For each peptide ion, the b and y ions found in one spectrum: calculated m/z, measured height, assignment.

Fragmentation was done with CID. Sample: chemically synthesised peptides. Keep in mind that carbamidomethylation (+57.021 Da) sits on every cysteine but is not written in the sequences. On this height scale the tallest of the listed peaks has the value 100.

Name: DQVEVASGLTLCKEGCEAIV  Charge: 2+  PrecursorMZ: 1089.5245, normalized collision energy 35
472.204 2 "b_4"
571.272 2 "b_5"
642.309 3 "b_6"
729.341 2 "b_7"
777.345 1 "y_7"
786.363 2 "b_8"
794.388 1 "b_15++"
874.403 4 "b_16++"
899.447 8 "b_9"
905.440 5 "y_8"
918.448 2 "y_17++"
938.924 9 "b_17++"
967.982 2 "y_18++"
974.443 82 "b_18++"
1000.495 6 "b_10"
1030.985 100 "b_19++"
1065.470 10 "y_9"
1113.579 3 "b_11"
1178.554 5 "y_10"
1273.609 5 "b_12"
1279.602 9 "y_11"
1392.686 1 "y_12"
1401.704 3 "b_13"
1449.708 3 "y_13"
1530.747 5 "b_14"
1536.740 3 "y_14"
1587.768 2 "b_15"
1607.777 2 "y_15"
1747.799 1 "b_16"

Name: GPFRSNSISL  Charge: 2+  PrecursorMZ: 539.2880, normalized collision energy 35
219.134 37 "y_2"
330.167 2 "b_6++"
332.218 3 "y_3"
373.683 2 "b_7++"
419.250 2 "y_4"
430.225 7 "b_8++"
458.251 7 "b_4"
473.741 25 "b_9++"
510.777 28 "y_9++"
545.283 3 "b_5"
620.325 3 "y_6"
659.326 9 "b_6"
746.358 11 "b_7"
776.426 2 "y_7"
859.442 100 "b_8"
923.495 2 "y_8"
946.474 5 "b_9"

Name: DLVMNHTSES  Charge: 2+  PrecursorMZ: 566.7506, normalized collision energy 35
229.118 35 "b_2"
235.092 4 "y_2"
322.124 3 "y_3"
328.187 35 "b_3"
403.161 1 "y_7++"
406.192 2 "b_7++"
423.172 8 "y_4"
449.708 1 "b_8++"
452.695 39 "y_8++"
459.227 12 "b_4"
509.237 5 "y_9++"
514.229 100 "b_9++"
573.270 1 "b_5"
674.274 20 "y_6"
710.329 10 "b_6"
805.315 83 "y_7"
811.377 11 "b_7"
898.409 24 "b_8"
904.383 46 "y_8"
1027.451 23 "b_9"